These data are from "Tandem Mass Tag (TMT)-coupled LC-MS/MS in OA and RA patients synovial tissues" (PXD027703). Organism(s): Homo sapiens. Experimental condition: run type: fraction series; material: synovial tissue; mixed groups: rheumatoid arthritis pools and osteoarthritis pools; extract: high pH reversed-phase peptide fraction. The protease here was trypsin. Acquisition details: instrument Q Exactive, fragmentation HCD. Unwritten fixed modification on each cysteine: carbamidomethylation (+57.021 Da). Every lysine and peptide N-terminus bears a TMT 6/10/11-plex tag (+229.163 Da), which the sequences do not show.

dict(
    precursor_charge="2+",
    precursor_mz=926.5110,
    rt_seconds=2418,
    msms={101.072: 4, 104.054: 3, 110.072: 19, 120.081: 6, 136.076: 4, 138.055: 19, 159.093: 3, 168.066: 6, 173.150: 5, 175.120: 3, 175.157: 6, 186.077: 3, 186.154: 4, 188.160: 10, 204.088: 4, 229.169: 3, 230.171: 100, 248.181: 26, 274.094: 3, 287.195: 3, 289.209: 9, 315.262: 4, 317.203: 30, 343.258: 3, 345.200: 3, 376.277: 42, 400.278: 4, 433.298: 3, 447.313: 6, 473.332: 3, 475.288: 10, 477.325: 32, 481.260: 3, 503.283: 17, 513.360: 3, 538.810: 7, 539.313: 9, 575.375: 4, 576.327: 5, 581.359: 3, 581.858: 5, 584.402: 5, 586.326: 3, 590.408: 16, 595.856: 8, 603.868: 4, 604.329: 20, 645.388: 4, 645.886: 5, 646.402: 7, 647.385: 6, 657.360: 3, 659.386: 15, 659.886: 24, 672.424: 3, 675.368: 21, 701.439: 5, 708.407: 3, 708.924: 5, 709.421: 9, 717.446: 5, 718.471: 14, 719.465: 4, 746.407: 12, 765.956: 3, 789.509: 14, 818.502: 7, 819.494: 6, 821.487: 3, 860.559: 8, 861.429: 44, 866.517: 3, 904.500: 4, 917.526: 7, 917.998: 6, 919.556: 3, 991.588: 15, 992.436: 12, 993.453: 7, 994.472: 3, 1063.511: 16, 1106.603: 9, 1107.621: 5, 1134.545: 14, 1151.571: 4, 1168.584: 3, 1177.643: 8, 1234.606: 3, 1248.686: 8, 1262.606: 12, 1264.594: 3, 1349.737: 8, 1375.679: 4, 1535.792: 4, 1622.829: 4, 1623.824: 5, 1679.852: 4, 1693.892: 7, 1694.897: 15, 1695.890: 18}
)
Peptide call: SWTAADMAAQITK
Conf.: 0.99
Monoisotopic mass: 1850.9966 Da | Precursor mass error: +5.8 ppm | Share of listed intensity explained: 55% | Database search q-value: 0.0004 | Order taken from the database: M7-A8
Peak identities:
| m/z | ion |
|---|---|
| 230.171 | tag ion |
| 861.429 | b6 |
| 376.277 | y1 |
| 477.325 | y2 |
| 317.203 | b1 |
| 675.368 | b4 |
| 604.329 | b3 |
| 503.283 | b2 |
| 1063.511 | b8 |
| 590.408 | y3 |
| 991.588 | y7 |
| 718.471 | y4 |
| 789.509 | y5 |
| 1134.545 | b9 |
| 746.407 | b5 |
| 1262.606 | b10 |
| 475.288 | a2 |
| 289.209 | a1 |
| 1106.603 | y8 |
| 1248.686 | y10 |
| 1177.643 | y9 |
| 1349.737 | y11 |
| 917.998 | precursor-NH3++ |
| 576.327 | a3 |
| 701.439 | y4-NH3 |
| 1375.679 | b11 |
| 101.072 | imm(Q) |
| 1535.792 | y12 |
| 159.093 | imm(W) |
| 586.326 | b3-H2O |
| 657.360 | b4-H2O |
| 1234.606 | a10 |
| 104.054 | imm(M) |